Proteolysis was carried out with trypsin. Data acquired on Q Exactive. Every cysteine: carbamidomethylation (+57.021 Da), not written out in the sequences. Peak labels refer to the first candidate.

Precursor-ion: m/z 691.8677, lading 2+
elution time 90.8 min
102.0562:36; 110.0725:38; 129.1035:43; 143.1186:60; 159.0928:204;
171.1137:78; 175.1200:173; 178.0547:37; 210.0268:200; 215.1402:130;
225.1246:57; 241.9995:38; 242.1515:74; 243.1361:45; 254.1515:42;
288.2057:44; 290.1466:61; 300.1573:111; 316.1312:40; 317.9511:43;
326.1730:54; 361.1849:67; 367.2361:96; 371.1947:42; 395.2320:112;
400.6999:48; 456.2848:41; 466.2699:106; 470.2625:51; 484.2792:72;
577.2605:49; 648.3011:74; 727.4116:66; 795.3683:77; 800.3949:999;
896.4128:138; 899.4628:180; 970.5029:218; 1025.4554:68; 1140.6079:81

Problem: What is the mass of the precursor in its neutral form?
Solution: 1381.721 Da, found by subtracting 1.00728 from the m/z and multiplying the difference by 2.

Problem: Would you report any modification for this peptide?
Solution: The answer is no.

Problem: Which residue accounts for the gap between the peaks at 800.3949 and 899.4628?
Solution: The match is valine (V): gap 99.0679, residue mass 99.0684.

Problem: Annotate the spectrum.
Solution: y8 at 800.3949; y10 at 970.5029; y9 at 899.4628; y1 at 175.1200; a2 at 215.1402; b4-18 at 395.2320; b3 at 300.1573; b5-18 at 466.2699; y12 at 1140.6079; internal-LG at 171.1137; internal-GLA at 242.1515; b5 at 484.2792; y3 at 361.1849; y2 at 290.1466; internal-LG-28 at 143.1186; b2-18 at 225.1246; y8^2 at 400.6999; b2 at 243.1361; a5 at 456.2848; a1 at 102.0562

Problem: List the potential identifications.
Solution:
1) ELGLAVPAGVDADR (firm)

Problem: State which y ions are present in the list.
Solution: y1, y2, y3, y8, y9, y10 and y12.

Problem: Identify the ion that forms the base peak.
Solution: mz=800.3949; ion=y8; description=the last 8 residues (PAGVDADR), charge 1+

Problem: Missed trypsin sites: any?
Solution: None present.